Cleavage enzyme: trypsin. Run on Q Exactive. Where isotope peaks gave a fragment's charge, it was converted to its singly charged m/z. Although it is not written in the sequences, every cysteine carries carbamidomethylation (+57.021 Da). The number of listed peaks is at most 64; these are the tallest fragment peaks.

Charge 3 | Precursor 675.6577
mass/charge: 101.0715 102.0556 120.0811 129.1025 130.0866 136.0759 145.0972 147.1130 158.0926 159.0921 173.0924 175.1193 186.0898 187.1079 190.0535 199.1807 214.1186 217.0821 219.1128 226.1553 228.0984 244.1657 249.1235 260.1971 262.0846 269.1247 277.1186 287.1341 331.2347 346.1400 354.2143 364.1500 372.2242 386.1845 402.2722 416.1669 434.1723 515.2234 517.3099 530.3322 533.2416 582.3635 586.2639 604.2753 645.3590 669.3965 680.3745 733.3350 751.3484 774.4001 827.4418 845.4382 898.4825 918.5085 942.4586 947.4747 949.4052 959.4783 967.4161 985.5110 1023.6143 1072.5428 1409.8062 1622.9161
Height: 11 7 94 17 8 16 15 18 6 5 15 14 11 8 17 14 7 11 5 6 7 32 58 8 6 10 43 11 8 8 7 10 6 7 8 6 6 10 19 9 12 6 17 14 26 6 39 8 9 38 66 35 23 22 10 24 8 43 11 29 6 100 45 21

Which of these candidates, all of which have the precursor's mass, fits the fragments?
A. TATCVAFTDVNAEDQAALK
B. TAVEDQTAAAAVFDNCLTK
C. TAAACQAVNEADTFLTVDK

Candidate A. Tally of matched b and y ions: 15 for A, 2 for B and 2 for C.

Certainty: 0.99
Peak assignments: [(120.0811, "immonium F"), (249.1235, "internal FT"), (959.4783, "y9"), (774.4001, "y7"), (845.4382, "y8"), (645.3590, "y6"), (147.1130, "y1"), (586.2639, "b6-H2O"), (129.1025, "y1-H2O"), (145.0972, "a2"), (173.0924, "b2"), (604.2753, "b6"), (533.2416, "b5"), (186.0898, "internal NA"), (967.4161, "b9"), (101.0715, "immonium Q"), (217.0821, "internal TD"), (942.4586, "y9-NH3"), (515.2234, "b5-H2O"), (364.1500, "internal FTD"), (530.3322, "y5"), (751.3484, "b7"), (733.3350, "b7-H2O"), (130.0866, "y1-NH3"), (949.4052, "b9-H2O"), (331.2347, "y3"), (402.2722, "y4"), (260.1971, "y2"), (346.1400, "internal FTD-H2O"), (102.0556, "immonium E"), (214.1186, "internal VN"), (262.0846, "internal TC"), (434.1723, "b4"), (158.0926, "internal NA-CO"), (219.1128, "internal AF")]